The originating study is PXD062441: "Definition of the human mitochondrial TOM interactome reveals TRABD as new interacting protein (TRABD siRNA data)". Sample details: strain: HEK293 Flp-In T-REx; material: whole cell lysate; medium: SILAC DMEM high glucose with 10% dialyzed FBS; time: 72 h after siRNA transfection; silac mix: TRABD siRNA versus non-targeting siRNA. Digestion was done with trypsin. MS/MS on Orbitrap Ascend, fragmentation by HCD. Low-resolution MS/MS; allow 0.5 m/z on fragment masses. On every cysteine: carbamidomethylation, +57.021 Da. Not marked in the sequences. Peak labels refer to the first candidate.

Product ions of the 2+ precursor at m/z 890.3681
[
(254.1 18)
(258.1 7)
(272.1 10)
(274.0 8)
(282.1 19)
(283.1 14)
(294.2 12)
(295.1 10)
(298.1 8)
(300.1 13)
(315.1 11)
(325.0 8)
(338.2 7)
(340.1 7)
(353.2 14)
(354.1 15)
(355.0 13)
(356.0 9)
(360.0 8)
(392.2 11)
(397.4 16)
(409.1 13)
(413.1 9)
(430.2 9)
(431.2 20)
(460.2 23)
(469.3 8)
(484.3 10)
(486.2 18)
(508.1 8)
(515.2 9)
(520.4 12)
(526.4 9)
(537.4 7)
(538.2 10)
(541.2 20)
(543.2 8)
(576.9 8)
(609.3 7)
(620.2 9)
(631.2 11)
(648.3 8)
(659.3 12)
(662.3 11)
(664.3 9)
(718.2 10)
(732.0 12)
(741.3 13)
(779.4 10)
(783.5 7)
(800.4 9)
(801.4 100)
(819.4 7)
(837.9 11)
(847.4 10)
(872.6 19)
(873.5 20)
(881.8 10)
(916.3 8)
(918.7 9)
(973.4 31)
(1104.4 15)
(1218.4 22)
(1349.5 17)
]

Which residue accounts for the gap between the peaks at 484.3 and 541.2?
Subtraction gives 56.9, which matches the residue mass of glycine (G) (57.0).

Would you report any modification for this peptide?
The answer is yes: a heavy SILAC label on K19.

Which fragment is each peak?
283.1 is y2, 340.1 is y3, 360.0 is b5, 413.1 is b6-H2O, 431.2 is b6, 484.3 is y5, 541.2 is y6, 648.3 is a8, 801.4 is y8, 916.3 is y9, 973.4 is y10, 1104.4 is y11, 1218.4 is y12, 1349.5 is y13

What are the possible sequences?
1. MGGGGAMNMGDPYGSGGQK[Label:13C(6)15N(2)] (99%)

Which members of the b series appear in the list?
b5 and b6.

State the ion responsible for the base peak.
The peak at m/z 801.4 is the ion y8, which here means the last 8 residues (PYGSGGQK), charge 1+.

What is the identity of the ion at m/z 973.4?
Peak m/z 973.4 -> y10: the last 10 residues (GDPYGSGGQK), charge 1+.

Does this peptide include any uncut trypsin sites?
Count: 0.